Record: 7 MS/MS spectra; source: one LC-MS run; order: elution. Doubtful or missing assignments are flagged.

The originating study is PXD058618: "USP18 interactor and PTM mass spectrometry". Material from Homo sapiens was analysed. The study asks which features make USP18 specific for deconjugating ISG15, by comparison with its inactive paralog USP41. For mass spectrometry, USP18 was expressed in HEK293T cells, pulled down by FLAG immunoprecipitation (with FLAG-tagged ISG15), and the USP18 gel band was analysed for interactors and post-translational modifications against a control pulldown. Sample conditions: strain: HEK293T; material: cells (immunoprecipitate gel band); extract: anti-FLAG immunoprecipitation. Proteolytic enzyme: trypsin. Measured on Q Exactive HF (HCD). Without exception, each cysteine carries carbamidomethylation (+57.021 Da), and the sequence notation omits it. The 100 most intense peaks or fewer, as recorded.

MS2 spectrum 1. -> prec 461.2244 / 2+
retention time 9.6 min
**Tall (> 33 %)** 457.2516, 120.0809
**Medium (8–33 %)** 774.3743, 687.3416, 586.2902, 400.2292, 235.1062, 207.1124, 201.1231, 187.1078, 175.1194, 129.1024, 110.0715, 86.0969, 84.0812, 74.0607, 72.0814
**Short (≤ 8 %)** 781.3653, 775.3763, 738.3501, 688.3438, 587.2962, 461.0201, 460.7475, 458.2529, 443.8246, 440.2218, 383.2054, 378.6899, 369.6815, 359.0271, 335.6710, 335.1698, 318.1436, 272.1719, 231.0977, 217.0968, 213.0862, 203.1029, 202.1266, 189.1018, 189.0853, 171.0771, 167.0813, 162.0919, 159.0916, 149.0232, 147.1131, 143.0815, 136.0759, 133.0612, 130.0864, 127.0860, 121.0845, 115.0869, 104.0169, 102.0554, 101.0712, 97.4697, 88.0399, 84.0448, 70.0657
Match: FSTEGPQR
Probability correct: 99%
Matched peaks:
y1 175.1194
y3 400.2292
y4 457.2516
y5 586.2902
y6 687.3416
y7 774.3743
b2 235.1062
y3-NH3 383.2054
y4-NH3 440.2218
y6-H2O++ 335.1698
y7-H2O++ 378.6899
b2-H2O 217.0968
b3-H2O 318.1436
a2 207.1124
int ST-H2O 171.0771
int ST 189.0853
int TE-CO 203.1029
int TE-H2O 213.0862
int TE 231.0977
imm(P) 70.0657
imm(T) 74.0607
imm(E-H2O) 84.0448
imm(Q) 101.0712
imm(E) 102.0554
imm(F) 120.0809
imm(F) 13C 121.0845
y6-H2O++ 13C 335.6710
y4 13C 458.2529
y5 13C 587.2962
y6 13C 688.3438
y7 13C 775.3763

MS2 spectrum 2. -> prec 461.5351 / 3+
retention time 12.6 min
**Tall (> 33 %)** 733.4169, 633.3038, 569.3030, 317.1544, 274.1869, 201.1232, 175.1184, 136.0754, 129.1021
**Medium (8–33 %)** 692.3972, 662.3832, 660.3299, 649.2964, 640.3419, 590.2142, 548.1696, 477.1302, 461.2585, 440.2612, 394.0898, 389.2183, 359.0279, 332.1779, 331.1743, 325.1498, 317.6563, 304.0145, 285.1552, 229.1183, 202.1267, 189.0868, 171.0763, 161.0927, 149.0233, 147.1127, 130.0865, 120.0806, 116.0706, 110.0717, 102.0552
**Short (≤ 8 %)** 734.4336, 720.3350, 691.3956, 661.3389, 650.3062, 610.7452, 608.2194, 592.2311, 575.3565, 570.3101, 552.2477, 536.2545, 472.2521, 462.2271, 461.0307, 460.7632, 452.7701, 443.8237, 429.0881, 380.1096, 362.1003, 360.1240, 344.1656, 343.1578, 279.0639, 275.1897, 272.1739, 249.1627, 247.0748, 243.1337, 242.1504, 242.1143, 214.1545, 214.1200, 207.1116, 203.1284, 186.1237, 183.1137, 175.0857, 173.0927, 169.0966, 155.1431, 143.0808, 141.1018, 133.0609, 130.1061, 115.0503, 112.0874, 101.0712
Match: IDDM(ox)TAAPM(diox)DVR
Probability correct: 90%
Matched peaks:
y1 175.1184
y2 274.1869
y3 389.2183
y4 552.2477
y5 649.2964
y5++ 325.1498
y6 720.3350
b2 229.1183
b5 592.2311
a2 201.1232
imm(R-NH3) 112.0874
a2 13C 202.1267
a2 13C2 203.1284
y2 13C 275.1897

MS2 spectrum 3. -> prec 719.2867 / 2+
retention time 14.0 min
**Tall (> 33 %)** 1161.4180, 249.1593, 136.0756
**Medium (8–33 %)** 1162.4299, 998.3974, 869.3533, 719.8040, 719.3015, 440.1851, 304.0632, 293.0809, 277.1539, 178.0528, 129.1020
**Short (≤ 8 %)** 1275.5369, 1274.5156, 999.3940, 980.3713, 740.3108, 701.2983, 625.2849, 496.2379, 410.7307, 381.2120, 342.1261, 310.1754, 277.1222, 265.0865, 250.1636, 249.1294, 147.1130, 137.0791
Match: YLM(diox)EEDEDAYK
Probability correct: 90%
Matched peaks:
y1 147.1130
y2 310.1754
y3 381.2120
y4 496.2379
y5 625.2849
y6 740.3108
y7 869.3533
y8 998.3974
y9 1161.4180
y10 1274.5156
b2 277.1539
b3 440.1851
y1-H2O 129.1020
y8-H2O 980.3713
a2 249.1593
int LM(diox)-CO 249.1294
int M(diox)E-CO 265.0865
int LM(diox) 277.1222
int M(diox)E 293.0809
imm(Y) 136.0756
imm(Y) 13C 137.0791
a2 13C 250.1636
y8 13C 999.3940
y9 13C 1162.4299

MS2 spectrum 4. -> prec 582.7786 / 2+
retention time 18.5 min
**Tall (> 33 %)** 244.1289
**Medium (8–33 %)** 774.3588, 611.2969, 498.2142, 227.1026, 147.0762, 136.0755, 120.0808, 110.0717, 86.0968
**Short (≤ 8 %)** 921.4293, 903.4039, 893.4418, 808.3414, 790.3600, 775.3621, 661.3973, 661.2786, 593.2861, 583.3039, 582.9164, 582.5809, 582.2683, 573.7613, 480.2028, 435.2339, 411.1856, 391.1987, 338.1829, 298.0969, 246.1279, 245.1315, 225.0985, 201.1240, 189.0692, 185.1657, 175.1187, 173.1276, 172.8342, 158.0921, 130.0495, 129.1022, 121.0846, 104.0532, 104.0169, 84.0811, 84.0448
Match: ICHSLYFPQ
Probability correct: 99%
Matched peaks:
y1 147.0762
y2 244.1289
y3 391.1987
b3 411.1856
b4 498.2142
b5 611.2969
b6 774.3588
b7 921.4293
y1-NH3 130.0495
y2-NH3 227.1026
b4-H2O 480.2028
b5-H2O 593.2861
a2 246.1279
a5 583.3039
int SL-CO 173.1276
int SL 201.1240
int HS 225.0985
int CH 298.0969
int HSL 338.1829
imm(Q-NH3) 84.0448
imm(L/I) 86.0968
imm(H) 110.0717
imm(F) 120.0808
imm(Y) 136.0755
imm(F) 13C 121.0846
y2 13C 245.1315
b6 13C 775.3621

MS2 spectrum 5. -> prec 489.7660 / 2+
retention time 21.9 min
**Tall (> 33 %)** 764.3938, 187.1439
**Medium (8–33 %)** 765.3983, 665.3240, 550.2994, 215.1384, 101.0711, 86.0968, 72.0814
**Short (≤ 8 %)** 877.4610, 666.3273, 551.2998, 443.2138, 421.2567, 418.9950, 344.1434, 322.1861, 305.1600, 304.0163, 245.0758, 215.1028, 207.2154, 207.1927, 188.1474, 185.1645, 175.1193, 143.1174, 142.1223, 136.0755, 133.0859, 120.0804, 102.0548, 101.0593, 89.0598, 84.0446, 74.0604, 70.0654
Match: TLVDEVFR
Probability correct: 99%
Matched peaks:
y1 175.1193
y2 322.1861
y3 421.2567
y4 550.2994
y5 665.3240
y6 764.3938
y7 877.4610
b2 215.1384
y2-NH3 305.1600
a1 74.0604
a2 187.1439
int VD 215.1028
int DE 245.0758
int VDE 344.1434
int VDEV 443.2138
imm(V) 72.0814
imm(E-H2O) 84.0446
imm(L/I) 86.0968
imm(E) 102.0548
imm(F) 120.0804
a2 13C 188.1474
y4 13C 551.2998
y5 13C 666.3273
y6 13C 765.3983

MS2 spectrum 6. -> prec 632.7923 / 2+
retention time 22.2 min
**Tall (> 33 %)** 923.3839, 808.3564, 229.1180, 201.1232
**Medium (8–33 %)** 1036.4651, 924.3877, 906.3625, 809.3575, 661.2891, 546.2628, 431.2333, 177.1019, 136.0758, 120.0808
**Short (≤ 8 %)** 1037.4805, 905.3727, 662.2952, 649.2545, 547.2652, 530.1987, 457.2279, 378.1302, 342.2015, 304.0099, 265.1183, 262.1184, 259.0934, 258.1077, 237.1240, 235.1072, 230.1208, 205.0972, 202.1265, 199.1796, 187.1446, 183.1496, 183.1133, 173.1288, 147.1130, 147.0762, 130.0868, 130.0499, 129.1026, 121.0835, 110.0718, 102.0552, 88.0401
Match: DLIDFDDRQQ
Probability correct: 99%
Matched peaks:
y1 147.0762
y3 431.2333
y4 546.2628
y5 661.2891
y6 808.3564
y7 923.3839
y8 1036.4651
b2 229.1180
b3 342.2015
b4 457.2279
y1-NH3 130.0499
y2-NH3 258.1077
y7-H2O 905.3727
y7-NH3 906.3625
a1 88.0401
a2 201.1232
int DFD 378.1302
imm(F) 120.0808
imm(F) 13C 121.0835
a2 13C 202.1265
b2 13C 230.1208
y4 13C 547.2652
y5 13C 662.2952
y6 13C 809.3575
y7 13C 924.3877

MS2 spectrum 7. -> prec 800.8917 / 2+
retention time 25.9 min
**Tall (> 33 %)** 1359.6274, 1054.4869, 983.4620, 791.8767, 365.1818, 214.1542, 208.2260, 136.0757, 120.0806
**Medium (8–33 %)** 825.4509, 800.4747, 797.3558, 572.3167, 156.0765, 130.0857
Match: QIGTFASVEQFW(diox)R
Probability correct: 35%
Could also be: other 65%
Matched peaks:
y5 797.3558
y7 983.4620
y8 1054.4869
y11 1359.6274
a2 214.1542
prec-H2O++ 791.8767
imm(F) 120.0806